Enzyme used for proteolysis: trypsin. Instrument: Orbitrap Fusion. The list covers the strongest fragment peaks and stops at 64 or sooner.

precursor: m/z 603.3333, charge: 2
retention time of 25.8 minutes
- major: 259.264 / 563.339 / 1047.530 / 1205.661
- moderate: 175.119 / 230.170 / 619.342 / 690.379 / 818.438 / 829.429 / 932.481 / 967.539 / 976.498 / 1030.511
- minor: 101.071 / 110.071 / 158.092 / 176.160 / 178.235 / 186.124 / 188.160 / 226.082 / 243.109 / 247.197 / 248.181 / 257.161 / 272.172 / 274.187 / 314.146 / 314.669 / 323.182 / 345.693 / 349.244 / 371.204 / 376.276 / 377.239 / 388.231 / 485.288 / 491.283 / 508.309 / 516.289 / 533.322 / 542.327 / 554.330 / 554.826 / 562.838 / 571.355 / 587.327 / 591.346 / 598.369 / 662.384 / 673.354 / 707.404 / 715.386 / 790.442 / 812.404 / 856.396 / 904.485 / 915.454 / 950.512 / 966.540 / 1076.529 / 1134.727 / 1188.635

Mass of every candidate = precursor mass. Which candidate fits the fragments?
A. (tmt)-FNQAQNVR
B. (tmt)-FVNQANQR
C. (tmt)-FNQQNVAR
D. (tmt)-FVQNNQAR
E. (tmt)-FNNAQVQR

(A)

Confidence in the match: 0.99
Matched peaks: 101.071 (Q immonium), 158.092 (y1-NH3), 175.119 (y1), 230.170 (cleaved tag), 257.161 (y2-NH3), 274.187 (y2), 314.146 (internal-NQA), 349.244 (a1), 371.204 (y3-NH3), 377.239 (b1), 388.231 (y3), 491.283 (b2), 516.289 (y4), 587.327 (y5), 591.346 (a3), 619.342 (b3), 662.384 (a4), 673.354 (b4-NH3), 690.379 (b4), 715.386 (y6), 790.442 (a5), 812.404 (y7-NH3), 818.438 (b5), 829.429 (y7), 904.485 (a6), 915.454 (b6-NH3), 932.481 (b6), 1205.661 (prec)